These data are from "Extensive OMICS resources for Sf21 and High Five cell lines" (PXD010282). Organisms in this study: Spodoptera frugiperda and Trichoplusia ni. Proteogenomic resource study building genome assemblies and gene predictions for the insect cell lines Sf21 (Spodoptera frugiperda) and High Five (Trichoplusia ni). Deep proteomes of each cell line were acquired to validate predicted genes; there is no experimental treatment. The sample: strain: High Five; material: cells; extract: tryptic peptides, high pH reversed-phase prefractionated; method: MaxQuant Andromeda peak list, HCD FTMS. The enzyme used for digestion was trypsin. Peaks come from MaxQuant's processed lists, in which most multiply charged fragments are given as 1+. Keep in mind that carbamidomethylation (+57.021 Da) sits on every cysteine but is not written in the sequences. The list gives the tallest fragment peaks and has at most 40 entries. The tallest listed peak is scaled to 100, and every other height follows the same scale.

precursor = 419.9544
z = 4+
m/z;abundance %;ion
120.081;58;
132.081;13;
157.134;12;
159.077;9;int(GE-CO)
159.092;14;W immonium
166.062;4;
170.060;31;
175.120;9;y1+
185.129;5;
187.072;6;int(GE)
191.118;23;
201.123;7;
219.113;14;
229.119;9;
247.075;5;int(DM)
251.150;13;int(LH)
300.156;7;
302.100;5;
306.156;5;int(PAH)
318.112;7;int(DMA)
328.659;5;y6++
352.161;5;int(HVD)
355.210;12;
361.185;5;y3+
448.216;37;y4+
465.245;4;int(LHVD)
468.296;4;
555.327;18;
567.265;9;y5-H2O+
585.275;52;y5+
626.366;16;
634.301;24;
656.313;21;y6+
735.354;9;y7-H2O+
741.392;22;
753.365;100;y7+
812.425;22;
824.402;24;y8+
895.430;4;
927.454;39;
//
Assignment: WLHVDMAAPAHSGER (confidence 99%)
Modified residues: none
Chemical formula: C73H109N23O21S
Theoretical neutral mass: 1675.7889 Da
Bonds covered: 7 of 14
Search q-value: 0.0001
Protein: Probable aminopeptidase NPEPL1 isoform X1 (LOC113494458, A0A7E5VJU0)
Location: 506-520
Species: Trichoplusia ni
Residues the ladder does not order: W1-A7, G13-E14